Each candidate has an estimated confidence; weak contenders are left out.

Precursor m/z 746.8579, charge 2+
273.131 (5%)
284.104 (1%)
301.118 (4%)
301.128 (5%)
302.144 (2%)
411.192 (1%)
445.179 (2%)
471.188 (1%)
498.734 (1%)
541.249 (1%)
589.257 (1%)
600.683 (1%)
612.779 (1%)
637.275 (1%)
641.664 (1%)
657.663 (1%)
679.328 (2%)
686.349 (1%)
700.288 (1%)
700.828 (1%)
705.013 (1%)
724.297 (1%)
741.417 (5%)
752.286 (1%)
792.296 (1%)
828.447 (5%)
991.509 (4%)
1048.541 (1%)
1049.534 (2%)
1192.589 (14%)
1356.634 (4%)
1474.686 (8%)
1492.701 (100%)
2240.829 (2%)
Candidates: {"HYGSGYSPNELLR": 0.90}
PTMs: none | Calculated monoisotopic mass: 1491.7106 Da | Intensity explained: 77% | Bonds covered: 5 of 12 | Protein match: Cyclin-G1 (CCNI2, E1BC90) | Location: 228-240 | Order not shown by the fragments: H1-Y2, G3-S4, P8-R13
Fragment assignments: 273.131 is a(2); 301.128 is b(2); 445.179 is b(4); 724.297 is a(7); 741.417 is y(6); 752.286 is b(7); 828.447 is y(7); 991.509 is y(8); 1048.541 is y(9); 1192.589 is y(11); 1492.701 is precursor

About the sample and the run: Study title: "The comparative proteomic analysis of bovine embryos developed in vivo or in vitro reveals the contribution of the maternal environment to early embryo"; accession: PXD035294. Sample: Bos taurus. Sample conditions: material: pool of 4 embryos; time: 4-6 cell stage. Cleaved with trypsin. Note that the instrument was timsTOF.